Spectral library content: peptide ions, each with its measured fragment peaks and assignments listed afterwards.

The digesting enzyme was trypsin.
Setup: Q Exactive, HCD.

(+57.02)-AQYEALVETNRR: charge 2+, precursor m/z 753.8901
> 212.103/357
> 228.135/132
> 234.145/127
> 247.108/124
> 256.129/245
> 257.125/999 "b2"
> 258.109/206
> 364.151/179 "internal YEA"
> 383.205/162
> 420.186/185 "b3"
> 421.170/157 "internal QYE"
> 479.776/320 "y8++"
> 529.285/178 "y4-NH3"
> 546.310/138 "y4"
> 549.230/209 "b4"
> 620.274/160 "b5"
> 625.833/139 "y10++"
> 657.349/122 "y5-H2O"
> 658.335/223 "y5-NH3"
> 681.340/130 "y11-NH3++"
> 689.861/149 "y11++"
> 693.298/137
> 713.401/122
> 731.875/182
> 733.351/126 "b6"
> 745.380/219 "precursor-NH3++"
> 757.396/298 "y6-NH3"
> 870.482/271 "y7-NH3"
> 898.517/127
> 931.493/132
> 941.523/268 "y8-NH3"
> 958.544/131 "y8"
> 1027.546/161
> 1070.557/285 "y9-NH3"
> 1077.544/159
> 1088.602/144
> 1094.553/175
> 1233.630/527 "y10-NH3"
> 1250.661/145 "y10"
> 1350.656/237
P(correct): 90%